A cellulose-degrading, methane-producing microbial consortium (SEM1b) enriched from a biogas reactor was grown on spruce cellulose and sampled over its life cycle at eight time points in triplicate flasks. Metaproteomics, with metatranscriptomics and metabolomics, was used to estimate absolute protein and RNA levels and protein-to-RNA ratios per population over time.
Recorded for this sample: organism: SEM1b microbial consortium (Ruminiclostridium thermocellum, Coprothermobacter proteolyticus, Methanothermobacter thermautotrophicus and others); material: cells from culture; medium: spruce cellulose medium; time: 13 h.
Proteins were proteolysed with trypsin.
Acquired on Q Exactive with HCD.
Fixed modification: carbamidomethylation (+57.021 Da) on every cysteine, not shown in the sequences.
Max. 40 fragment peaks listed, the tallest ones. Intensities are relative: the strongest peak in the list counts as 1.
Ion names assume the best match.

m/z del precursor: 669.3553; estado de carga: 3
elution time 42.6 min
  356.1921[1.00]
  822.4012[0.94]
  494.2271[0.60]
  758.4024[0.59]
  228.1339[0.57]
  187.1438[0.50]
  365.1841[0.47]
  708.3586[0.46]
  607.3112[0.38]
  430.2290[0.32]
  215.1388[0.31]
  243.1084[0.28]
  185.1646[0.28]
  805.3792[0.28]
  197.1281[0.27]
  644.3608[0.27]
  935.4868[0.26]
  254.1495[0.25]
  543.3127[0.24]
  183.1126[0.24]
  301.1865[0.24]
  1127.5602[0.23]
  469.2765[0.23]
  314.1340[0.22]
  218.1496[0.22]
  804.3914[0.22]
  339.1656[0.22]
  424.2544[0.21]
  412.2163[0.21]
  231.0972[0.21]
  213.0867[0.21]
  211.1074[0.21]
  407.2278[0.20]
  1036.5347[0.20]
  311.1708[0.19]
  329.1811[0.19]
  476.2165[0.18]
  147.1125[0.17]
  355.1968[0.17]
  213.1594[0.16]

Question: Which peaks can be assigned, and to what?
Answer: 147.1125 [y1 +K] | 218.1496 [y2 +A] | 365.1841 [y3 +M[+15.9949]] | 494.2271 [y4 +E] | 607.3112 [y5 +I] | 708.3586 [y6 +T] | 822.4012 [y7 +N] | 935.4868 [y8 +L] | 1036.5347 [y9 +T] | 228.1339 [b2 +LN] | 356.1921 [b3 +Q] | 469.2765 [b4 +I] | 301.1865 [y3-CH4SO] | 430.2290 [y4-CH4SO] | 476.2165 [y4-H2O] | 543.3127 [y5-CH4SO] | 644.3608 [y6-CH4SO] | 758.4024 [y7-CH4SO] | 804.3914 [y7-H2O] | 805.3792 [y7-NH3] | 211.1074 [b2-NH3] | 339.1656 [b3-NH3] | 187.1438 [TL-CO internal] | 197.1281 [TL-H2O internal] | 213.0867 [TE-H2O internal] | 215.1388 [TL internal] | 231.0972 [TE internal] | 243.1084 [NQ internal] | 311.1708 [TLN-H2O internal] | 329.1811 [TLN internal]

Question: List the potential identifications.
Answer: LNQIGTLTETLNTIEM[+15.9949]AK 0.99